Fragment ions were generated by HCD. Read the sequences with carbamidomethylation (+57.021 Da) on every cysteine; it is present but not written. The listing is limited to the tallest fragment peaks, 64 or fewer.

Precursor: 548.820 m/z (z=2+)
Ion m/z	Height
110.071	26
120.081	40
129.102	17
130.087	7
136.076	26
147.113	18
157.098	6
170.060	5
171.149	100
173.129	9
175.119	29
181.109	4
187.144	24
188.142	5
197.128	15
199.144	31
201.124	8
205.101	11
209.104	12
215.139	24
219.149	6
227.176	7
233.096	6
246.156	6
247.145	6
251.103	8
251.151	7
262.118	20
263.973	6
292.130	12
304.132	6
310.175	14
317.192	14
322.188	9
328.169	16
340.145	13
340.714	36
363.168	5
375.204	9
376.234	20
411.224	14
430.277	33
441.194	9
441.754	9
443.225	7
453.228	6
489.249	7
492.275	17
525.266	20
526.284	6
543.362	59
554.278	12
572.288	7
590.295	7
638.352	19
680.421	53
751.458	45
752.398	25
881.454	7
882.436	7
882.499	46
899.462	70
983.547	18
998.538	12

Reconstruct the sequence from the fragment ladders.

The precursor's neutral mass is 1095.625 Da, given m/z 548.820 and charge 2+.

y-ion series, C-terminus onward, starting at 19.018 (water plus a proton):
y1 175.119: +156.101 = R
y2 246.156: +71.037 = A
y3 317.192: +71.036 = A
y4 430.277: +113.085 = L/I
y5 543.362: +113.085 = L/I
y6 680.421: +137.059 = H
y7 751.458: +71.037 = A
y8 882.499: +131.041 = M
y9 983.547: +101.048 = T
From the final y ion to the whole peptide (MH+): 113.09 = L/I

b series (read from the N-terminus; start 1.007, a proton):
b2 215.139: +214.132 = maybe L/I + T; order not shown
b(n) 554.278: +339.139 = an open gap

We match the spectrum to ITMAHLLAAR, calculated mass 1095.622 Da. These steps cannot tell L from I.

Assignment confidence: high
Peak identities: 175.119 = y1 | 246.156 = y2 | 317.192 = y3 | 430.277 = y4 | 543.362 = y5 | 680.421 = y6 | 340.714 = y6++ | 751.458 = y7 | 376.234 = y7++ | 882.499 = y8 | 441.754 = y8++ | 983.547 = y9 | 492.275 = y9++ | 215.139 = b2 | 554.278 = b5 | 197.128 = b2-H2O | 328.169 = b3-H2O | 187.144 = a2 | 526.284 = a5 | 181.109 = internal AH-CO | 205.101 = internal TM-CO | 209.104 = internal AH | 227.176 = internal LL | 233.096 = internal TM | 251.151 = internal HL | 304.132 = internal TMA | 322.188 = internal AHL | 340.145 = internal MAH | 441.194 = internal TMAH | 453.228 = internal MAHL | 110.071 = imm(H)